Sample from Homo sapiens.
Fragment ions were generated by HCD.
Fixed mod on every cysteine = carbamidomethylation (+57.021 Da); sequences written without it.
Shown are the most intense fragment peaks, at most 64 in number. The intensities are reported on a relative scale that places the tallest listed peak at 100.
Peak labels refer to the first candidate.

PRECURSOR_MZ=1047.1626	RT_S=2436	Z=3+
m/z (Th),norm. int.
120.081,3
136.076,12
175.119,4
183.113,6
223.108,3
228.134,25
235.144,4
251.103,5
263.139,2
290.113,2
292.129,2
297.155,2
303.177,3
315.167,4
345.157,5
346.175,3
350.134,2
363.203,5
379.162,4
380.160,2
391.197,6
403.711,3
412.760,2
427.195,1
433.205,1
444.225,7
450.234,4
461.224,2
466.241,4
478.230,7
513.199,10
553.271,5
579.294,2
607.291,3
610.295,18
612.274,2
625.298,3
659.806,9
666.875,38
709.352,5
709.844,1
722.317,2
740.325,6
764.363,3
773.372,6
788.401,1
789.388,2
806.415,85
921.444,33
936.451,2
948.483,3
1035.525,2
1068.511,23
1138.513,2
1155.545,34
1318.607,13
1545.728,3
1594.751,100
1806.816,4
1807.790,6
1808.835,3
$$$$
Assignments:
m/z 175.119: y1
m/z 303.177: y2
m/z 466.241: y3
m/z 553.271: y4
m/z 610.295: y5
m/z 806.415: y7
m/z 403.711: y7++
m/z 921.444: y8
m/z 461.224: y8++
m/z 1068.511: y9
m/z 1155.545: y10
m/z 1318.607: y11
m/z 659.806: y11++
m/z 1545.728: y14
m/z 773.372: y14++
m/z 346.175: y6-H2O++
m/z 788.401: y7-H2O
m/z 789.388: y7-NH3
m/z 1138.513: y10-NH3
m/z 764.363: y14-H2O++
m/z 223.108: internal YS-CO
m/z 228.134: internal NI
m/z 235.144: internal VY-CO
m/z 251.103: internal YS
m/z 263.139: internal VY
m/z 292.129: internal YQ
m/z 297.155: internal EGK-H2O
m/z 315.167: internal EGK
m/z 350.134: internal SFD
m/z 379.162: internal SYQ
m/z 391.197: internal YNI
m/z 513.199: internal YSFD
m/z 120.081: imm(F)
m/z 136.076: imm(Y)
Ranking:
  (carb)-YVYNIIGGLDEEGKGAVYSFDPVGSYQR - 0.75
  YVYNIIGGLDEEGK(carb)GAVYSFDPVGSYQR - 0.15
The fragments leave the site open.
Precursor neutral mass: 3138.466 Da